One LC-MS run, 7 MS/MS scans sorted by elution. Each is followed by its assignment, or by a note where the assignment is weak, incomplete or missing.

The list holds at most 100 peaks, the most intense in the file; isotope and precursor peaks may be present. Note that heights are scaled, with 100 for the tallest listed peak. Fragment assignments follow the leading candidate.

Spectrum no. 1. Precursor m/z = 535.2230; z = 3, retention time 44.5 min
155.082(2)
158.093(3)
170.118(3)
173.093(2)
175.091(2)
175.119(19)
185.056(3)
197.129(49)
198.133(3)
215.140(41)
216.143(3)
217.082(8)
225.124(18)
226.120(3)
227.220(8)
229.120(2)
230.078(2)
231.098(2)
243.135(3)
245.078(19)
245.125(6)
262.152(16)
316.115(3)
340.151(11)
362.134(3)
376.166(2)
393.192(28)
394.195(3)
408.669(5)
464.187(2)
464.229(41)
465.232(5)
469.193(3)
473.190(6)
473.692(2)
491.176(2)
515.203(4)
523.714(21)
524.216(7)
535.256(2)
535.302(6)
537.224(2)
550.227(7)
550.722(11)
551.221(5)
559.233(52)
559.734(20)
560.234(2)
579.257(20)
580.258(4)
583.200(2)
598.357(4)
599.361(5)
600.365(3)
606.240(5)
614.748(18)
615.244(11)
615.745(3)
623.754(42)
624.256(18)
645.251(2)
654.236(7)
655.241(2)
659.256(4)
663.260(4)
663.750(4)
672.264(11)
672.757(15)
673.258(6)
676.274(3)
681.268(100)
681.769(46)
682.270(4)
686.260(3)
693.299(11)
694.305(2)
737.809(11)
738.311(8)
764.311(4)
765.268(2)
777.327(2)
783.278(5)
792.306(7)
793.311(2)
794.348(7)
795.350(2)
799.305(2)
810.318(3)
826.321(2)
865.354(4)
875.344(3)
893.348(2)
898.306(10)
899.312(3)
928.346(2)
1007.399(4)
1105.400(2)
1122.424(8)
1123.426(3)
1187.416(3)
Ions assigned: -
Proposed peptide: no confident match

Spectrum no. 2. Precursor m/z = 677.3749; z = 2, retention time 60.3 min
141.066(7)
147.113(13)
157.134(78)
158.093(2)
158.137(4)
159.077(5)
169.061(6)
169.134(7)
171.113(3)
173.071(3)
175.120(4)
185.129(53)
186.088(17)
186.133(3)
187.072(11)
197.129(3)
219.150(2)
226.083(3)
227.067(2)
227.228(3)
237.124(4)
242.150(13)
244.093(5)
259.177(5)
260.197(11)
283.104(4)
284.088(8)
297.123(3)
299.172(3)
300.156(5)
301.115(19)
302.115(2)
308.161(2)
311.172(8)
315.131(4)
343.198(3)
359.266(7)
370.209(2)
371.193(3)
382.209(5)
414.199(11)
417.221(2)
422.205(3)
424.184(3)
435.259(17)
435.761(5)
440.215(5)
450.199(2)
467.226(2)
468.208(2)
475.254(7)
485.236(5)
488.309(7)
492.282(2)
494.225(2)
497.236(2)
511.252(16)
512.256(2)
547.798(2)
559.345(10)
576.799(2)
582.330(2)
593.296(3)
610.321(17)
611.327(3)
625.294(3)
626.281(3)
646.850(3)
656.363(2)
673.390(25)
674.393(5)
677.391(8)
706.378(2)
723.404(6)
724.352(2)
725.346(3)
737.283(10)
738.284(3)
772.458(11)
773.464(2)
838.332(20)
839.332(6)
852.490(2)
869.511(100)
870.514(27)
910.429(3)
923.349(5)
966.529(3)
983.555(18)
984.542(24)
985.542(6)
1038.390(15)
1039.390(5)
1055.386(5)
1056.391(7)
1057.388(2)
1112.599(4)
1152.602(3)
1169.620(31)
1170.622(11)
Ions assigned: 147.113 [y1 +K], 260.197 [y2 +L], 359.266 [y3 +V], 488.309 [y4 +E], 559.345 [y5 +A], 673.390 [y6 +N], 772.458 [y7 +V], 869.511 [y8 +P], 435.259 [y8(2+)], 983.555 [y9 +N], 492.282 [y9(2+)], 1112.599 [y10 +Q[Deamidated]], 1169.620 [y11 +G], 185.129 [b2 +AL], 242.150 [b3 +G], 371.193 [b4 +Q[Deamidated]], 485.236 [b5 +N], 656.363 [y6-17], 852.490 [y8-17], 966.529 [y9-17], 547.798 [y10-18(2+)], 1152.602 [y11-17], 576.799 [y11-17(2+)], 467.226 [b5-18], 468.208 [b5-17], 157.134 [a2], 343.198 [a4], 158.093 [NA-28 internal], 159.077 [GQ[Deamidated]-28 internal], 169.134 [PV-28 internal], 171.113 [LG internal], 186.088 [NA internal], 187.072 [GQ[Deamidated] internal], 197.129 [PV internal], 244.093 [Q[Deamidated]N internal], 300.156 [LGQ[Deamidated] internal], 301.115 [GQ[Deamidated]N internal], 311.172 [NPV internal], 315.131 [NAE internal], 382.209 [PVNA internal], 414.199 [LGQ[Deamidated]N internal], 440.215 [Q[Deamidated]NPV internal], 511.252 [PVNAE internal], 610.321 [PVNAEV internal], 158.137 [a2 13C], 186.133 [b2 13C], 302.115 [GQ[Deamidated]N internal 13C], 435.761 [y8(2+) 13C], 512.256 [PVNAE internal 13C], 611.327 [PVNAEV internal 13C], 674.393 [y6 13C], 773.464 [y7 13C], 870.514 [y8 13C], 1170.622 [y11 13C]
Proposed peptide: ALGQ[Deamidated]NPVNAEVLK (70%); ALGQN[Deamidated]PVNAEVLK (30%)
Too few site-determining ions to place the modification firmly.

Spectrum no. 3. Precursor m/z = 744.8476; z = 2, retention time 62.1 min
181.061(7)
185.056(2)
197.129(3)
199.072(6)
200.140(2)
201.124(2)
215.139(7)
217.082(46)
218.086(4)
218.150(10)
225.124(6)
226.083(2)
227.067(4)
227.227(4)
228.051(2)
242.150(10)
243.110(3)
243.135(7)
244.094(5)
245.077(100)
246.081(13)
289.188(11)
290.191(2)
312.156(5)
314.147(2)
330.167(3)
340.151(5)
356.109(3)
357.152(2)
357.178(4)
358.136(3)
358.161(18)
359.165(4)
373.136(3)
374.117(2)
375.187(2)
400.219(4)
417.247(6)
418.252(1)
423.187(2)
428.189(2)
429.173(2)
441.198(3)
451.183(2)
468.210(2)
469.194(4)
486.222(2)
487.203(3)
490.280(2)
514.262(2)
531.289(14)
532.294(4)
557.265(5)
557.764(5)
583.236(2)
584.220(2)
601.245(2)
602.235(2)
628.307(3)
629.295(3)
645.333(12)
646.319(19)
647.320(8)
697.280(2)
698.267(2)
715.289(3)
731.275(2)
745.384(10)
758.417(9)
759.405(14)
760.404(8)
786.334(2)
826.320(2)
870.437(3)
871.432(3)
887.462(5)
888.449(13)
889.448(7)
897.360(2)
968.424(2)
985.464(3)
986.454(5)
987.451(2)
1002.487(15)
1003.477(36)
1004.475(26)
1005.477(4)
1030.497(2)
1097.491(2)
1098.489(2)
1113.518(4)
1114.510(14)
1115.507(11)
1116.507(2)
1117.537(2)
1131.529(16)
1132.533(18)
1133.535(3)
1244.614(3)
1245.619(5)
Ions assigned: 218.150 [y2 +AK], 289.188 [y3 +A], 417.247 [y4 +Q], 531.289 [y5 +N], 646.319 [y6 +N[Deamidated]], 759.405 [y7 +I], 888.449 [y8 +E], 1003.477 [y9 +D], 1131.529 [y10 +Q], 1244.614 [y11 +L], 245.077 [b2 +DE], 358.161 [b3 +L], 486.222 [b4 +Q], 601.245 [b5 +D], 200.140 [y2-18], 201.124 [y2-17], 400.219 [y4-17], 514.262 [y5-17], 629.295 [y6-17], 870.437 [y8-18], 985.464 [y9-18], 986.454 [y9-17], 1113.518 [y10-18], 1114.510 [y10-17], 557.265 [y10-18(2+)], 227.067 [b2-18], 340.151 [b3-18], 468.210 [b4-18], 469.194 [b4-17], 583.236 [b5-18], 584.220 [b5-17], 217.082 [a2], 330.167 [a3], 215.139 [EL-28 internal], 225.124 [EL-18 internal], 242.150 [LQ internal], 243.110 [NQ internal], 243.135 [EL internal], 244.094 [QD internal], 314.147 [NQA internal], 357.178 [LQD internal], 358.136 [N[Deamidated]NQ internal], 373.136 [QDE internal], 429.173 [N[Deamidated]NQA internal], 218.086 [a2 13C], 246.081 [b2 13C], 290.191 [y3 13C], 359.165 [b3 13C], 418.252 [y4 13C], 532.294 [y5 13C], 557.764 [y10-18(2+) 13C], 647.320 [y6 13C], 760.404 [y7 13C], 889.448 [y8 13C], 987.451 [y9-17 13C], 1004.475 [y9 13C], 1005.477 [y9 13C2], 1115.507 [y10-17 13C], 1116.507 [y10-17 13C2], 1132.533 [y10 13C], 1133.535 [y10 13C2]
Proposed peptide: DELQDEIN[Deamidated]NQAAK (90%)
PTMs: deamidation on N8; Precursor mass error: +4.5 ppm; Share of listed intensity explained: 80%; Bond coverage: 10 of 12; Order not shown by the fragments: D1-E2, A12-K13

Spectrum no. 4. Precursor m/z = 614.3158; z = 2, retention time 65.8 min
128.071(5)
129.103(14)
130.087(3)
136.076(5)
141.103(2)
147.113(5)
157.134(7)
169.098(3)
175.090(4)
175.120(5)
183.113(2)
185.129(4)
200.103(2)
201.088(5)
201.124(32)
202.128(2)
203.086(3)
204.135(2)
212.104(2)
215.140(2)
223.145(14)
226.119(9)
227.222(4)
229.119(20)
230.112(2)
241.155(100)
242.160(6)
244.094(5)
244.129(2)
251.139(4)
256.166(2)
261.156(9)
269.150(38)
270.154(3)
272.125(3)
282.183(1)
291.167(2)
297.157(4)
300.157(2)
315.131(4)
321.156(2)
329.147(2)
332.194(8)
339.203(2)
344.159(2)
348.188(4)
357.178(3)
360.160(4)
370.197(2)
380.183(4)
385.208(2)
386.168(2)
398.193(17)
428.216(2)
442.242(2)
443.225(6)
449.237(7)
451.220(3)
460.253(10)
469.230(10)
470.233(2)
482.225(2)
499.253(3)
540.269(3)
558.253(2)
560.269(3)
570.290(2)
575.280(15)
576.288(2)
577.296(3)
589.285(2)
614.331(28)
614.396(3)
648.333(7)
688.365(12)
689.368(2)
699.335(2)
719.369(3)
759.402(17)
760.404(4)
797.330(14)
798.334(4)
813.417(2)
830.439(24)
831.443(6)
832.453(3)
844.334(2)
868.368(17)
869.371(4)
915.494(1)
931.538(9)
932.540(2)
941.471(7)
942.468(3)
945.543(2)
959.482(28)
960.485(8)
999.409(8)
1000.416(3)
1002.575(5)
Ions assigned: 147.113 [y1 +K], 261.156 [y2 +N], 332.194 [y3 +A], 460.253 [y4 +Q], 575.280 [y5 +D], 688.365 [y6 +I], 759.402 [y7 +A], 830.439 [y8 +A], 959.482 [y9 +E], 269.150 [b2 +[Delta:H(2)C(2)]-EL], 398.193 [b3 +E], 469.230 [b4 +A], 540.269 [b5 +A], 129.103 [y1-18], 130.087 [y1-17], 244.129 [y2-17], 442.242 [y4-18], 443.225 [y4-17], 558.253 [y5-17], 813.417 [y8-17], 941.471 [y9-18], 251.139 [b2-18], 380.183 [b3-18], 451.220 [b4-18], 128.071 [a1], 241.155 [a2], 370.197 [a3], 157.134 [AI-28 internal], 185.129 [AI internal], 200.103 [QA internal], 201.088 [EA internal], 201.124 [ID-28 internal], 229.119 [ID internal], 244.094 [DQ internal], 256.166 [AAI internal], 272.125 [EAA internal], 300.157 [AID internal], 315.131 [DQA internal], 357.178 [IDQ internal], 385.208 [LEAA internal], 428.216 [AIDQ internal], 202.128 [ID-28 internal 13C], 242.160 [a2 13C], 270.154 [b2 13C], 470.233 [b4 13C], 576.288 [y5 13C], 689.368 [y6 13C], 760.404 [y7 13C], 831.443 [y8 13C], 832.453 [y8 13C2], 942.468 [y9-18 13C], 960.485 [y9 13C]
Proposed peptide: [Delta:H(2)C(2)]-ELEAAIDQANK (90%)
PTMs: an acetaldehyde adduct on the N-terminus; Precursor mass error: +2.3 ppm; Share of listed intensity explained: 69%; Bond coverage: 9 of 10; Order not shown by the fragments: E1-L2

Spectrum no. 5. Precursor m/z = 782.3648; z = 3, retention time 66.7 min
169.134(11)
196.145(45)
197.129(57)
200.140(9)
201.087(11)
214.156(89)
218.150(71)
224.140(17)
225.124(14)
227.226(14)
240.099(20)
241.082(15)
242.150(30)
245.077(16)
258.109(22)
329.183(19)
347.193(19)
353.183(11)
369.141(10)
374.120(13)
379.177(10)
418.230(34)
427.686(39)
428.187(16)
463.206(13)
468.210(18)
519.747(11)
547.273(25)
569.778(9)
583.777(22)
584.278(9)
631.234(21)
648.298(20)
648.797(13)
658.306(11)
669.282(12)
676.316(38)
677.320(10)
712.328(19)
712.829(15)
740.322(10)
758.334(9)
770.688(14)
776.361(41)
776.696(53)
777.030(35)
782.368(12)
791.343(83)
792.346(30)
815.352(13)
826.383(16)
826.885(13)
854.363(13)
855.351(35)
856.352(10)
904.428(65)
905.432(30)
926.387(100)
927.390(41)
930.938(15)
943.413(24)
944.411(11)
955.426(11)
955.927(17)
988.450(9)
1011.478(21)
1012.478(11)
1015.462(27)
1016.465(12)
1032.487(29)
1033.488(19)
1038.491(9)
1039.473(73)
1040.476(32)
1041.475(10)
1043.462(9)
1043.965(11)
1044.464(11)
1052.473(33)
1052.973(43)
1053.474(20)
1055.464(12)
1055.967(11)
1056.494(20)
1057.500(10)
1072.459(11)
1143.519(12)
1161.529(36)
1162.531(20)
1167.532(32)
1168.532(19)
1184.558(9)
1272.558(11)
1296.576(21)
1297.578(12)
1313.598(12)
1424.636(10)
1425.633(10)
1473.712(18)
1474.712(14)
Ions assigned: 218.150 [y2 +AK], 347.193 [y3 +E], 418.230 [y4 +A], 547.273 [y5 +E], 676.316 [y6 +E], 791.343 [y7 +D], 904.428 [y8 +L], 1032.487 [y9 +Q], 1161.529 [y10 +E], 1473.712 [y13 +ALQ], 1052.473 [y18(2+)], 242.150 [b2 +QI], 379.177 [b6(2+)], 943.413 [b8 +N[Deamidated]A], 1056.494 [b9 +L], 1184.558 [b10 +Q], 1313.598 [b11 +E], 200.140 [y2-18], 329.183 [y3-18], 658.306 [y6-18], 1015.462 [y9-17], 1143.519 [y10-18], 1272.558 [y11-17], 1043.462 [y18-18(2+)], 224.140 [b2-18], 225.124 [b2-17], 353.183 [b3-18], 468.210 [b4-18], 740.322 [b6-17], 854.363 [b7-18], 855.351 [b7-17], 427.686 [b7-18(2+)], 926.387 [b8-17], 463.206 [b8-18(2+)], 1038.491 [b9-18], 1039.473 [b9-17], 519.747 [b9-18(2+)], 1167.532 [b10-17], 583.777 [b10-18(2+)], 1296.576 [b11-17], 648.298 [b11-18(2+)], 1424.636 [b12-17], 712.328 [b12-18(2+)], 826.383 [b14-18(2+)], 955.426 [b16-18(2+)], 955.927 [b16-17(2+)], 1055.464 [b18-18(2+)], 214.156 [a2], 776.361 [p-18(3+)], 782.368 [p(3+)], 201.087 [EA internal], 240.099 [QE-18 internal], 245.077 [ED internal], 258.109 [QE internal], 374.120 [DEE internal], 428.187 [b7-18(2+) 13C], 584.278 [b10-18(2+) 13C], 648.797 [b11-18(2+) 13C], 677.320 [y6 13C], 712.829 [b12-18(2+) 13C], 776.696 [p-18(3+) 13C], 777.030 [p-18(3+) 13C2], 792.346 [y7 13C], 826.885 [b14-18(2+) 13C], 856.352 [b7-17 13C], 905.432 [y8 13C], 927.390 [b8-17 13C], 944.411 [b8 13C], 1016.465 [y9-17 13C], 1033.488 [y9 13C], 1040.476 [b9-17 13C], 1041.475 [b9-17 13C2], 1043.965 [y18-18(2+) 13C], 1044.464 [y18-18(2+) 13C2], 1052.973 [y18(2+) 13C], 1053.474 [y18(2+) 13C2], 1055.967 [b18-18(2+) 13C], 1057.500 [b9 13C], 1162.531 [y10 13C], 1168.532 [b10-17 13C], 1297.578 [b11-17 13C], 1425.633 [b12-17 13C], 1474.712 [y13 13C]
Proposed peptide: QIEDDRN[Deamidated]ALQEQLDEEAEAK (99%)
PTMs: deamidation on N7; Precursor mass error: +2.5 ppm; Share of listed intensity explained: 87%; Bond coverage: 14 of 19; Order not shown by the fragments: Q1-I2, E3-R6, A19-K20

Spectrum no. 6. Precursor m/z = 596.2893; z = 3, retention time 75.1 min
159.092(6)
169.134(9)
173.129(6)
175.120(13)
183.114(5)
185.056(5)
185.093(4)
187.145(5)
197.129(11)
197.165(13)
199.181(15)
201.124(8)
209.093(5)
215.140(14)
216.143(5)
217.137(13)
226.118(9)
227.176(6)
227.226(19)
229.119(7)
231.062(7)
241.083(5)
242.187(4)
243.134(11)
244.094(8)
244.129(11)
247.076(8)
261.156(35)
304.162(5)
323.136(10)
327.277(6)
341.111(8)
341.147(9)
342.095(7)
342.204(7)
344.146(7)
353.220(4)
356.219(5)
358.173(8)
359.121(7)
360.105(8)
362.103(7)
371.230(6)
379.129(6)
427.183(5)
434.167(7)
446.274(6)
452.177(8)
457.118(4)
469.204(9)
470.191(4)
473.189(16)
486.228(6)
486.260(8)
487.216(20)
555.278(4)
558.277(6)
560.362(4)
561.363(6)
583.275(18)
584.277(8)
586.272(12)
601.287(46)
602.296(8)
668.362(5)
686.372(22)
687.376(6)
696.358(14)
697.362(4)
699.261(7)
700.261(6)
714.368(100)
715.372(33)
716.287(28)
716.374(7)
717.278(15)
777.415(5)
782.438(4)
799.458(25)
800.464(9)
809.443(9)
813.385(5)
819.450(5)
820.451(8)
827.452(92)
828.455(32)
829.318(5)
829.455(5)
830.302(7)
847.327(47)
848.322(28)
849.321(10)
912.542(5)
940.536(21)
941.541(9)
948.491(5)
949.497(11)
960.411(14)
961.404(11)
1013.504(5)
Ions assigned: 261.156 [y2 +NK], 358.173 [y3 +N[Ammonia-loss]], 486.228 [y4 +Q], 716.287 [y6 +DD], 847.327 [y7 +M], 960.411 [y8 +I], 242.187 [b2 +KL], 371.230 [b3 +E], 486.260 [b4 +D], 601.287 [b5 +D], 714.368 [b6 +I], 827.452 [b7 +L], 940.536 [b8 +I], 244.129 [y2-17], 341.147 [y3-17], 469.204 [y4-17], 699.261 [y6-17], 829.318 [y7-18], 830.302 [y7-17], 353.220 [b3-18], 583.275 [b5-18], 696.358 [b6-18], 809.443 [b7-18], 686.372 [a6], 799.458 [a7], 912.542 [a8], 199.181 [IL-28 internal], 201.124 [DI-28 internal], 215.140 [LE-28 internal], 227.176 [IL internal], 229.119 [DI internal], 231.062 [DD internal], 243.134 [LE internal], 244.094 [DQ internal], 247.076 [MD internal], 341.111 [DQN[Ammonia-loss] internal], 342.095 [EDD-18 internal], 342.204 [DIL internal], 344.146 [DDI internal], 359.121 [DDQ internal], 360.105 [EDD internal], 362.103 [MDD internal], 473.189 [LEDD internal], 216.143 [LE-28 internal 13C], 584.277 [b5-18 13C], 602.296 [b5 13C], 687.376 [a6 13C], 697.362 [b6-18 13C], 700.261 [y6-17 13C], 715.372 [b6 13C], 716.374 [b6 13C2], 800.464 [a7 13C], 828.455 [b7 13C], 829.455 [b7 13C2], 941.541 [b8 13C]
Proposed peptide: KLEDDILIMDDQN[Ammonia-loss]NK (60%); KLEDDILIMDDQNN[Ammonia-loss]K (15%)
Too few site-determining ions to place the modification firmly.

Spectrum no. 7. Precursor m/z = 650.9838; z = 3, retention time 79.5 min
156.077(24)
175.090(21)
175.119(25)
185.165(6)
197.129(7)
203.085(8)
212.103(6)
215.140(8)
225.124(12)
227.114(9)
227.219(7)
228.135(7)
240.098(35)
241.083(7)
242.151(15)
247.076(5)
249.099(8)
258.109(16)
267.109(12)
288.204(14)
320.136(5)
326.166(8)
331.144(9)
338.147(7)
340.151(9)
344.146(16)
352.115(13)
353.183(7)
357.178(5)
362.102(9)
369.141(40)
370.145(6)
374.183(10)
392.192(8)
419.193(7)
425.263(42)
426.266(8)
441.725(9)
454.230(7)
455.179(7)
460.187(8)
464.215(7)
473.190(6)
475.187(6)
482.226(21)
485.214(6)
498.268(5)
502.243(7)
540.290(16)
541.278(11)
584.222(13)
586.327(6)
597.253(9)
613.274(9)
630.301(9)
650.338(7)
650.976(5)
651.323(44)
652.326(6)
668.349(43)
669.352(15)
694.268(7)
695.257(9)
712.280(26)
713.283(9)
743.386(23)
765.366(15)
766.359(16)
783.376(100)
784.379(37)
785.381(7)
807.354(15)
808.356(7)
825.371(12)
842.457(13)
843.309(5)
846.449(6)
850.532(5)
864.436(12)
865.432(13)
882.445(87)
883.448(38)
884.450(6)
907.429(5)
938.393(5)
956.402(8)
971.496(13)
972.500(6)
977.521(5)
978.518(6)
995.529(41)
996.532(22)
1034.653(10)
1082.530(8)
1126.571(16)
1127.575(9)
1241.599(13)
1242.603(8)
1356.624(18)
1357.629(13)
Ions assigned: 175.119 [y1 +R], 288.204 [y2 +L], 425.263 [y3 +H], 540.290 [y4 +D], 668.349 [y5 +Q], 783.376 [y6 +D], 392.192 [y6(2+)], 882.445 [y7 +V], 441.725 [y7(2+)], 995.529 [y8 +L], 498.268 [y8(2+)], 1126.571 [y9 +M], 1241.599 [y10 +D], 1356.624 [y11 +D], 242.151 [b2 +LQ], 353.183 [b3 +Q[Ammonia-loss]], 482.226 [b4 +E], 825.371 [b7 +LDD], 956.402 [b8 +M], 326.166 [y5-17(2+)], 765.366 [y6-18], 864.436 [y7-18], 977.521 [y8-18], 225.124 [b2-17], 464.215 [b4-18], 807.354 [b7-18], 938.393 [b8-18], 454.230 [a4], 650.976 [p(3+)], 212.103 [QQ[Ammonia-loss]-28 internal], 240.098 [QQ[Ammonia-loss] internal], 241.083 [Q[Ammonia-loss]E internal], 247.076 [DM internal], 344.146 [LDD internal], 362.102 [DDM internal], 369.141 [QQ[Ammonia-loss]E internal], 473.190 [ELDD internal], 475.187 [LDDM internal], 370.145 [QQ[Ammonia-loss]E internal 13C], 426.266 [y3 13C], 669.352 [y5 13C], 784.379 [y6 13C], 785.381 [y6 13C2], 808.356 [b7-18 13C], 865.432 [y7-18 13C], 883.448 [y7 13C], 884.450 [y7 13C2], 978.518 [y8-18 13C], 996.532 [y8 13C], 1127.575 [y9 13C], 1242.603 [y10 13C], 1357.629 [y11 13C]
Proposed peptide: LQQ[Ammonia-loss]ELDDMLVDQDHLR (35%)

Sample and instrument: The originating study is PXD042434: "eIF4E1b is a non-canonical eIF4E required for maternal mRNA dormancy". Sample source (organism): Danio rerio. Digestion of the proteins employed trypsin. Fragment ions were generated by HCD.